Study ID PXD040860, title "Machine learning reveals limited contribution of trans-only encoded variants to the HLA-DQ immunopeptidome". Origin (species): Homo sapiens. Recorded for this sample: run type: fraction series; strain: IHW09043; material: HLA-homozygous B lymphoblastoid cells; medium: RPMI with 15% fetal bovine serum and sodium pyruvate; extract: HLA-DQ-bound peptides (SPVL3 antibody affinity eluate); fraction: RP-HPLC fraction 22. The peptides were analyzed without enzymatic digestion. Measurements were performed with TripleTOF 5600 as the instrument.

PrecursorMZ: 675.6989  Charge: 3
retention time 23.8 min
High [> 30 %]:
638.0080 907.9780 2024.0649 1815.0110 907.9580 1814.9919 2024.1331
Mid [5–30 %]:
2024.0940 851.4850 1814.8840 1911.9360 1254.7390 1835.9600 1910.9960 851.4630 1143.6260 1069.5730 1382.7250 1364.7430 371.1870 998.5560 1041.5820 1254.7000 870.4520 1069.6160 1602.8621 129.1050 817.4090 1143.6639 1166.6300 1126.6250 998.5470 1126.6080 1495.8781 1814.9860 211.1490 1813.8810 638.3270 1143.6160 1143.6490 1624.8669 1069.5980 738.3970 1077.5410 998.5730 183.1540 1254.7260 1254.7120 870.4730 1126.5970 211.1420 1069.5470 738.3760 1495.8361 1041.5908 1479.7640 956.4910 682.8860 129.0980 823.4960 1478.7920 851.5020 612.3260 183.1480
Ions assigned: 183.1480 -> a2+, 211.1420 -> b2+, 817.4090 -> y8+, 907.9780 -> y16++, 956.4910 -> y17++, 1077.5410 -> y10+, 1602.8621 -> y14+
Peptide call: IPPDQQRLIFAGKQLEDG, 0.90
Cleavages seen: 5 of 17; Observed mass: 2024.075 Da; Stretches of unproven order: P3-D4, Q5-L8, I9-F10, A11-G18